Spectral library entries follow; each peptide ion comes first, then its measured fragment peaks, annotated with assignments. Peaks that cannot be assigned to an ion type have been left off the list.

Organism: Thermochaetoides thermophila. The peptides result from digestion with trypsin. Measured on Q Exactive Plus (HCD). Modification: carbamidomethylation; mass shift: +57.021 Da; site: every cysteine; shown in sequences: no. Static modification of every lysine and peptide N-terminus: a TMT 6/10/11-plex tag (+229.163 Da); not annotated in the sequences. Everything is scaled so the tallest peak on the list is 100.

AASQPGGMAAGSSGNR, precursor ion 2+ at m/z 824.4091
(175.119, 14) (y1)
(212.103, 3) (internal PGG)
(230.170, 32) (intact tag)
(272.135, 4) (y2-NH3)
(273.212, 14) (a1)
(301.207, 30) (b1)
(329.157, 3) (y3-NH3)
(344.249, 9) (a2)
(372.244, 27) (b2)
(416.188, 3) (y4-NH3)
(431.282, 6) (a3)
(433.216, 4) (y4)
(441.266, 4) (b3-H2O)
(459.276, 30) (b3)
(485.218, 3) (internal PGGMAA)
(531.244, 3) (y12^2)
(559.340, 24) (a4)
(569.326, 15) (b4-H2O)
(577.269, 8) (y6)
(587.335, 55) (b4)
(631.281, 3) (y7-NH3)
(648.306, 6) (y7)
(702.318, 2) (y8-NH3)
(719.344, 6) (y8)
(741.413, 5) (b6)
(798.433, 11) (b7)
(815.404, 22) (prec-H2O^2)
(815.898, 33) (prec-NH3^2)
(901.477, 4) (a8)
(907.406, 5) (y10)
(929.473, 10) (b8)
(964.428, 9) (y11)
(1000.505, 11) (b9)
(1044.459, 11) (y12-NH3)
(1061.480, 100) (y12)
(1071.545, 8) (b10)
(1128.569, 3) (b11)
(1171.531, 3) (y13-H2O)
(1172.514, 5) (y13-NH3)
(1189.537, 11) (y13)
(1215.595, 3) (b12)
(1276.570, 24) (y14)
(1347.609, 20) (y15)
Assignment confidence: 99%

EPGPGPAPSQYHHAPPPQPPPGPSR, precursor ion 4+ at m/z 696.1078
(110.071, 8) (imm(H))
(167.118, 5) (internal PP-CO)
(195.113, 7) (internal PP)
(226.119, 4) (internal PQ)
(257.143, 9) (y5^2)
(305.669, 29) (y6^2)
(323.171, 12) (internal PPQ)
(354.195, 22) (y7^2)
(359.213, 15) (b1)
(416.225, 4) (y4)
(420.224, 21) (internal PPPQ)
(495.277, 3) (b3-H2O)
(496.250, 3) (y5-NH3)
(515.279, 6) (y10^2)
(552.610, 13) (b14^3)
(563.805, 3) (y11^2)
(584.961, 9) (b15^3)
(593.304, 5) (y6-NH3)
(613.272, 3) (internal PSQYH)
(667.362, 60) (b5)
(689.375, 3) (y7-H2O)
(690.358, 5) (y7-NH3)
(707.384, 100) (y7)
(724.368, 8) (b12^2)
(750.332, 6) (internal PSQYHH)
(792.892, 18) (b13^2)
(793.393, 19) (b13^2+i)
(807.459, 6) (a7)
(818.418, 5) (y8-NH3)
(828.411, 42) (b14^2)
(835.451, 30) (b7)
(876.936, 6) (b15^2)
(973.991, 3) (b17^2)
(974.487, 4) (b17^2+i)
(1029.547, 3) (y10)
(1038.021, 6) (b18^2)
(1109.576, 4) (y11-NH3)
(1126.601, 10) (y11)
(1310.662, 5) (b11)
(1447.728, 3) (b12)
(1655.820, 5) (b14)
Assignment confidence: 99%

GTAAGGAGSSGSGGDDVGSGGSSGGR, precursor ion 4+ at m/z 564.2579
(117.066, 7) (internal GS-CO)
(145.061, 17) (internal GS)
(158.092, 8) (y1-NH3)
(175.119, 17) (y1)
(230.170, 18) (intact tag)
(289.162, 7) (y3)
(345.104, 11) (internal GGDD)
(352.159, 8) (y9-H2O^2)
(376.194, 15) (y4)
(388.239, 6) (b2)
(459.276, 21) (b3)
(463.225, 19) (y5)
(520.246, 27) (y6)
(530.315, 19) (b4)
(577.269, 55) (y7)
(587.335, 14) (b5)
(616.360, 7) (a6)
(644.357, 99) (b6)
(664.302, 31) (y8)
(687.400, 10) (a7)
(703.313, 24) (y9-H2O)
(715.396, 38) (b7)
(721.323, 100) (y9)
(772.416, 40) (b8)
(820.395, 10) (y10)
(841.443, 7) (b9-H2O)
(859.445, 17) (b9)
(935.423, 8) (y11)
(946.475, 7) (b10)
Assignment confidence: 99%

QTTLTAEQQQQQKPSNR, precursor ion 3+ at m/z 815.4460
(101.071, 12) (imm(Q))
(175.119, 23) (y1)
(230.170, 100) (intact tag)
(330.234, 16) (a1)
(358.229, 47) (b1)
(456.220, 15) (y4-NH3)
(459.276, 17) (b2)
(473.247, 94) (y4)
(560.324, 26) (b3)
(673.409, 32) (b4)
(727.393, 13) (y10-NH3^2)
(735.905, 33) (y10^2)
(756.447, 10) (b5-H2O)
(774.456, 43) (b5)
(800.430, 12) (y11^2)
(809.442, 36) (prec-H2O^3)
(809.774, 99) (prec-NH3^3)
(830.502, 21) (y5)
(845.494, 36) (b6)
(886.467, 17) (y13^2)
(941.536, 10) (y6-NH3)
(943.009, 12) (y14^2)
(958.563, 19) (y6)
(974.537, 52) (b7)
(986.548, 27) (b13^2)
(987.048, 37) (b13^2+i)
(993.528, 22) (y15^2)
(1044.056, 38) (y16^2)
(1044.556, 53) (y16^2+i)
(1086.618, 22) (y7)
(1102.592, 23) (b8)
(1197.654, 12) (y8-NH3)
(1214.680, 15) (y8)
Assignment confidence: 99%

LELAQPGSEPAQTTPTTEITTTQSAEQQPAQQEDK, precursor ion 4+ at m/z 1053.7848
(101.071, 3) (imm(Q))
(141.102, 5) (internal PA-CO)
(155.081, 4) (internal PG)
(169.097, 7) (internal PA)
(200.102, 4) (internal AQ)
(212.103, 3) (internal QT-H2O)
(224.102, 4) (internal PGS-H2O)
(230.113, 3) (internal QT)
(230.170, 8) (intact tag)
(242.113, 5) (internal PGS)
(297.156, 21) (internal AQP)
(371.156, 7) (internal PGSE)
(376.275, 15) (y1)
(398.204, 3) (internal PAQT)
(429.198, 9) (internal PTTE)
(472.297, 9) (b2)
(491.303, 11) (y2)
(522.781, 9) (y7^2)
(542.283, 4) (internal PTTEI)
(585.381, 15) (b3)
(620.345, 15) (y3)
(643.330, 3) (internal PTTEIT)
(656.418, 27) (b4)
(748.405, 14) (y4)
(756.483, 8) (a5)
(784.477, 100) (b5)
(859.437, 5) (y5-NH3)
(876.461, 5) (y5)
(938.552, 3) (b7)
(939.558, 3) (b7+i)
(947.494, 6) (y6)
(1025.585, 9) (b8)
(1027.526, 4) (y7-NH3)
(1044.552, 52) (y7)
(1045.548, 53) (y7+i)
(1126.630, 6) (a9)
(1136.612, 5) (b9-H2O)
(1154.625, 46) (b9)
(1172.608, 5) (y8)
(1322.710, 5) (b11)
(1450.772, 3) (b12)
Assignment confidence: 99%

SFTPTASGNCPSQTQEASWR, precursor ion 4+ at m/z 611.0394
(101.071, 9) (imm(Q))
(120.081, 9) (imm(F))
(133.043, 19) (imm(C(cam)))
(175.118, 19) (y1)
(185.092, 8) (internal PS)
(230.170, 32) (intact tag)
(259.102, 8) (internal SGN)
(317.202, 8) (b1)
(361.199, 10) (y2)
(448.228, 15) (y3)
(464.269, 38) (b2)
(519.267, 30) (y4)
(537.324, 12) (a3)
(547.305, 19) (b3-H2O)
(565.318, 100) (b3)
(595.285, 9) (y10^2)
(648.312, 38) (y5)
(745.408, 27) (b5-H2O)
(763.419, 20) (b5)
(776.373, 28) (y6)
(816.448, 8) (b6-H2O)
(834.453, 10) (b6)
(877.421, 45) (y7)
(988.459, 12) (y8-NH3)
(1092.516, 15) (y9)
(1172.536, 9) (y10-NH3)
(1189.564, 27) (y10)
Assignment confidence: 99%